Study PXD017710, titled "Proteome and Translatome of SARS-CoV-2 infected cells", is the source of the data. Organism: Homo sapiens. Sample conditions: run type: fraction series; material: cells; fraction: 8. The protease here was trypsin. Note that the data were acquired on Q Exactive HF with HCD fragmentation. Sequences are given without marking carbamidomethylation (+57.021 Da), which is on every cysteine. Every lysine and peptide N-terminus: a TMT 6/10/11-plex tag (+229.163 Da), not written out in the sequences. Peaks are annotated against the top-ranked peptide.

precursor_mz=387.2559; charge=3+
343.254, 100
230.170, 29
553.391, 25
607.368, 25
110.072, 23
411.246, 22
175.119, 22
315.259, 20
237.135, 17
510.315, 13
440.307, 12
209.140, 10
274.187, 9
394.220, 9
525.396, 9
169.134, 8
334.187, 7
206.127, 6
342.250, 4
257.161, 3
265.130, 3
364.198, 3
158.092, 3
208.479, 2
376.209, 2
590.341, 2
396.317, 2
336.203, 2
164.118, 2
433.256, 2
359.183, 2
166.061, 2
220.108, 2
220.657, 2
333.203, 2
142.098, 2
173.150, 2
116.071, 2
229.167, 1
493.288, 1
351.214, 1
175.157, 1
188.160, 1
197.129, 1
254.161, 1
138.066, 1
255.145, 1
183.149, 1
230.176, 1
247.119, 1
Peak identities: 110.072: Imm-H | 158.092: y1-NH3 | 169.134: int PV-CO | 175.119: y1 | 197.129: int PV | 206.127: y3^2 | 209.140: int VH-CO | 230.170: intact tag | 237.135: int VH | 257.161: y2-NH3 | 274.187: y2 | 315.259: a1 | 334.187: int PVH | 336.203: int VHV | 343.254: b1 | 394.220: y3-NH3 | 411.246: y3 | 433.256: int PVHV | 440.307: b2 | 493.288: y4-NH3 | 510.315: y4 | 525.396: a3 | 553.391: b3 | 590.341: y5-NH3 | 607.368: y5
Sequences that fit:
* LPLPVHVR	99%
PTMs: only the fixed ones; Elemental formula: C52[13C]4H95N14[15N]O11; Error: +1.6 ppm; Intensity explained: 89%; Backbone bonds with an ion: 7 of 7; Source protein: TLC domain-containing protein 1 (TLCD1, Q96CP7); Organism: Homo sapiens; Precursor neutral mass: 1158.746 Da; Residues whose order the peaks leave open: none